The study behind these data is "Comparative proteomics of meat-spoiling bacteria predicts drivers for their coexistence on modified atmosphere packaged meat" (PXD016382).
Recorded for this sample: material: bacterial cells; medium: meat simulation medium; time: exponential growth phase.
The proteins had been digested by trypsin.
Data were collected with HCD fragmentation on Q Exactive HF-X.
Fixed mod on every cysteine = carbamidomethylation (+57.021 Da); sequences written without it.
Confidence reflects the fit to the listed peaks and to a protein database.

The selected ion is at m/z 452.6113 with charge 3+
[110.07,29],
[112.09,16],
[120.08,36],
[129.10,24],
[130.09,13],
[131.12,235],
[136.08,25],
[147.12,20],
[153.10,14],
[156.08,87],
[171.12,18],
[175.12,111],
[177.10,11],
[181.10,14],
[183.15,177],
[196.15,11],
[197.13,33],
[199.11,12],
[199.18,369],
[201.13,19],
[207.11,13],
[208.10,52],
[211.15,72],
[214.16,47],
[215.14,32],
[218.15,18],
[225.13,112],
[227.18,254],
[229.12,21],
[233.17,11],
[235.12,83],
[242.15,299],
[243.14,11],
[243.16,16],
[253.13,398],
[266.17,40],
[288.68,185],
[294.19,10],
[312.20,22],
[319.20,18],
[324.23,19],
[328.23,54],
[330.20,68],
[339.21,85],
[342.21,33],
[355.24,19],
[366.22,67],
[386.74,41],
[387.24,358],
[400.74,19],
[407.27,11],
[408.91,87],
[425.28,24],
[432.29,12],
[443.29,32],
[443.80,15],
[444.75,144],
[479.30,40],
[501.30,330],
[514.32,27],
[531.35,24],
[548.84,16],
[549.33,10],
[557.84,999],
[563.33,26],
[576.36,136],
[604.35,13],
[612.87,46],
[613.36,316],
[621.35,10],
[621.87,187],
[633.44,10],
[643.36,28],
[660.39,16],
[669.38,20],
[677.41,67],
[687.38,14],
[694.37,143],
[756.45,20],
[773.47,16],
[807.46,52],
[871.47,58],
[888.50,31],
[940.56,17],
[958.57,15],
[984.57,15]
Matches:
- LQIIDLESLRR (confidence 65%)
- LQLIDLESLRR (confidence 30%)
Precursor neutral mass: 1354.812 Da
Peak identities (best match): 112.09 -> R-17 immonium; 175.12 -> y(1); 199.18 -> int(II-28); 201.13 -> int(SL); 214.16 -> a(2); 215.14 -> int(LE-28); 225.13 -> b(2)-17; 227.18 -> int(II); 229.12 -> int(ID); 242.15 -> b(2); 243.14 -> int(LE); 266.17 -> y(4)^2; 342.21 -> int(IID); 355.24 -> b(3); 387.24 -> y(6)^2; 444.75 -> y(7)^2; 501.30 -> y(8)^2; 514.32 -> y(4)-17; 531.35 -> y(4); 548.84 -> y(9)-18^2; 549.33 -> y(9)-17^2; 557.84 -> y(9)^2; 612.87 -> y(10)-18^2; 613.36 -> y(10)-17^2; 621.87 -> y(10)^2; 643.36 -> y(5)-17; 660.39 -> y(5); 756.45 -> y(6)-17; 773.47 -> y(6); 871.47 -> y(7)-17; 888.50 -> y(7); 984.57 -> y(8)-17